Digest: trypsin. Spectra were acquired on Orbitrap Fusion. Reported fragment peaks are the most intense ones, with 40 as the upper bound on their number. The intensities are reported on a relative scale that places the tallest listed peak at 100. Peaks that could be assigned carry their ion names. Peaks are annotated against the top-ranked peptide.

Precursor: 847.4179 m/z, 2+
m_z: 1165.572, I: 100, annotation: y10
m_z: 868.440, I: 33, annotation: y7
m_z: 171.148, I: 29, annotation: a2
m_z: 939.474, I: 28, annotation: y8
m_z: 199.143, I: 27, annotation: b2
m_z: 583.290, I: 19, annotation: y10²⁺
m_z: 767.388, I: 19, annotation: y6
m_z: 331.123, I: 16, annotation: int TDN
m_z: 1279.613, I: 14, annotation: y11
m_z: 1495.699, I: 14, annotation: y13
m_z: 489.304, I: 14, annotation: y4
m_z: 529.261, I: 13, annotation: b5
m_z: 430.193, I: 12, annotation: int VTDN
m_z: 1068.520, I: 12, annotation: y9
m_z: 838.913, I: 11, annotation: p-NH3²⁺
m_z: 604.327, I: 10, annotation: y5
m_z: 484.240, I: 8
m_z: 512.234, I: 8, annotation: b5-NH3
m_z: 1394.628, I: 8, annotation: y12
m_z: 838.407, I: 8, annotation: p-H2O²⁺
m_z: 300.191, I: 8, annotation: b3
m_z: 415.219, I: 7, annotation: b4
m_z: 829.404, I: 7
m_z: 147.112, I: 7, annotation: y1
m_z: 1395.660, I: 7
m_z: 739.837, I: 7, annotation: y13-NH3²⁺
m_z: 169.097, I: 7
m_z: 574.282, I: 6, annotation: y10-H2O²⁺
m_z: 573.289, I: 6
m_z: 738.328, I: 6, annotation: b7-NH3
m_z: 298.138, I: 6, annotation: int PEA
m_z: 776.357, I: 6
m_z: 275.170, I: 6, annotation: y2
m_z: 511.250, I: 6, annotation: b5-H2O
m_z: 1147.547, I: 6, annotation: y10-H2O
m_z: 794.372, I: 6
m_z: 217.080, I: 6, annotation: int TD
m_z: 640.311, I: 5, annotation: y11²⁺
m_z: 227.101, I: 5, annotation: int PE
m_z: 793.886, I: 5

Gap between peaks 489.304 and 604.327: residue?
The gap amounts to 115.023; the matching residue is aspartate (D) at residue mass 115.027.

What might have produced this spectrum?
VVTDNPEATYDTLQK - 99%

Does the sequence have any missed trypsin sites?
None were missed.